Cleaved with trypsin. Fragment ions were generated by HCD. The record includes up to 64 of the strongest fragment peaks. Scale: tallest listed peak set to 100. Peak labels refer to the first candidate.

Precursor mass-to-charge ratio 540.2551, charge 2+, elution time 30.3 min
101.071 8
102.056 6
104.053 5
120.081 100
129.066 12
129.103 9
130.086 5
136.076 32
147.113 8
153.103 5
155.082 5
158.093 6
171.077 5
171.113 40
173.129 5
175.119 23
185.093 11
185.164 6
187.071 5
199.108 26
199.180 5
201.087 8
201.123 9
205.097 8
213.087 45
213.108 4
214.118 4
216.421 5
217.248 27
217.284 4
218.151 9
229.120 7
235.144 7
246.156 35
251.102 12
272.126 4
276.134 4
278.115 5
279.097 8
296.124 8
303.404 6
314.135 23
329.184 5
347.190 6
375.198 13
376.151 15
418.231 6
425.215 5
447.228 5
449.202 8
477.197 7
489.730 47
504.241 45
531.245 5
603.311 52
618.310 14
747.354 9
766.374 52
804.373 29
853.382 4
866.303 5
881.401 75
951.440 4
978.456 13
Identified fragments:
101.071 a2
102.056 imm(E)
120.081 imm(F)
129.066 b2
129.103 y1-18
130.086 y1-17
147.113 y1
201.123 y2-17
218.151 y2
272.126 internal AEA
276.134 b3
329.184 y3-18
347.190 y3
418.231 y4
531.245 parent-18(2+)
618.310 y6
747.354 y7
804.373 y8
951.440 y9
ID: GAFGEAEAEAK
Assignment confidence: confident, 99%
Modifications: none
Theoretical neutral mass: 1078.4931 Da
Matched intensity: 26%
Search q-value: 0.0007
Precursor neutral mass: 1078.496 Da